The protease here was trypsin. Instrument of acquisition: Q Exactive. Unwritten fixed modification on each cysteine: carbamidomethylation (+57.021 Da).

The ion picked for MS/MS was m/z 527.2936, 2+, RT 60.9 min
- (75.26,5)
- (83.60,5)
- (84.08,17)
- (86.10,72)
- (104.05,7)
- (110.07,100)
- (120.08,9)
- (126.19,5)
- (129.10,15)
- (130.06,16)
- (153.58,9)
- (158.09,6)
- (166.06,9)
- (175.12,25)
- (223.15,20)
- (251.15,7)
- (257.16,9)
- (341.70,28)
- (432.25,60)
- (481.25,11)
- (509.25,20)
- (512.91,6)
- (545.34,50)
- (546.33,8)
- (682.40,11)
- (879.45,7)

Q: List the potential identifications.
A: [-17.0265]-QFLHISAVR
Certainty: 0.99
Close rivals: none close

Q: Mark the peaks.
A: 175.12 (y1) | 432.25 (y4) | 545.34 (y5) | 682.40 (y6) | 341.70 (y6^2) | 509.25 (b4) | 158.09 (y1-17) | 257.16 (y2-17) | 481.25 (a4) | 223.15 (internal-LH-28) | 251.15 (internal-LH) | 86.10 (immonium L/I) | 110.07 (immonium H) | 120.08 (immonium F)

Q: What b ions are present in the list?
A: b4.